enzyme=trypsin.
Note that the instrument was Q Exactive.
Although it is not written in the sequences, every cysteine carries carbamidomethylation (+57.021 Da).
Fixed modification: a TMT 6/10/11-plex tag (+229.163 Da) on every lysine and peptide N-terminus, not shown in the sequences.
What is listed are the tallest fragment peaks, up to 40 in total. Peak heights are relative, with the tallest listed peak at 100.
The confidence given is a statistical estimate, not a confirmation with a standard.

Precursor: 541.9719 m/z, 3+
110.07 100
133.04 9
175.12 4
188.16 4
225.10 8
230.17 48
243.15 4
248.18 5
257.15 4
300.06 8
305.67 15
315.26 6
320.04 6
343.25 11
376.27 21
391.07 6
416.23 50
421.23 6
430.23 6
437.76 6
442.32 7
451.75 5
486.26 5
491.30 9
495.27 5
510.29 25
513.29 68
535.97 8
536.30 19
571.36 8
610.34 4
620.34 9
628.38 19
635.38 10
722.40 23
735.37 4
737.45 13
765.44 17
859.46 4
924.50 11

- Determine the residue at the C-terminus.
  Lysine (K).

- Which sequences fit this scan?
  IVEGHHSVCK
Confidence: secure, 99%

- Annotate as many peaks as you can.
  immonium H 110.07, immonium C(cam) 133.04, internal HS 225.10, whole tag 230.17, a1 315.26, b1 343.25, y1 376.27, y5-H2O++ 421.23, y5++ 430.23, b2 442.32, b6++ 451.75, b7-H2O++ 486.26, b7++ 495.27, precursor-H2O+++ 535.97, y2 536.30, b3 571.36, b4 628.38, y3 635.38, y4 722.40, a5 737.45, b5 765.44, y5 859.46